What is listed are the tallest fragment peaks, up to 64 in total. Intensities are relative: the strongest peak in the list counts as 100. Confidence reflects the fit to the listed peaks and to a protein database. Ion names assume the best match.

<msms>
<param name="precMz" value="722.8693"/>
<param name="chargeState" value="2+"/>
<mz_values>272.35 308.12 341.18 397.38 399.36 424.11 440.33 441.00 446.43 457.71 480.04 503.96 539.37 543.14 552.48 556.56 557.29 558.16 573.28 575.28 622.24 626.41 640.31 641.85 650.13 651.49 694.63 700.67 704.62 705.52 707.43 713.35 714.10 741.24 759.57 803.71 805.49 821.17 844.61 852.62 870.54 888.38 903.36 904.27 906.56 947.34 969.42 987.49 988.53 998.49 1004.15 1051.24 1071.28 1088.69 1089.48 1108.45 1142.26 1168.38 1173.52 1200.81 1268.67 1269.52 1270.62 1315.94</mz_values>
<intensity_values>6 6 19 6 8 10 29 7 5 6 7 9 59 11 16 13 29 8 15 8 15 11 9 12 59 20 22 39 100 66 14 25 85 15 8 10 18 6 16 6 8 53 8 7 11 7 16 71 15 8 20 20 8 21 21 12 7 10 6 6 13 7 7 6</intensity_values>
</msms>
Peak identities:
ion	m/z
b3	272.35
b4-H2O	341.18
b5-H2O	440.33
y4	539.37
b6	557.29
b6 isotope	558.16
y5-H2O	622.24
y5	640.31
b7	704.62
parent-H2O++	714.10
y6	741.24
b8	805.49
y7-H2O	870.54
y7	888.38
b9	906.56
y8-H2O	969.42
y8	987.49
y8 isotope	988.53
y10	1173.52
a12	1270.62
Shortlist:
* [Delta:H(2)C(2)]-SSASVVFTTYTQK (prob. 85%)
* something unlisted (prob. 15%)
Bond coverage: 6 of 12
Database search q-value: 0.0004
Species: Homo sapiens
Observed mass: 1443.724 Da

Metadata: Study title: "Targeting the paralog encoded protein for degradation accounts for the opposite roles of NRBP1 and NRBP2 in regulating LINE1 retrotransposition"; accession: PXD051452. Organism: Homo sapiens. Conditions of this sample: strain: MCF-7; material: cells; extract: immunoprecipitate, in-gel trypsin digest. The digestion used trypsin. MS2 resolution: low (0.5 m/z tolerance).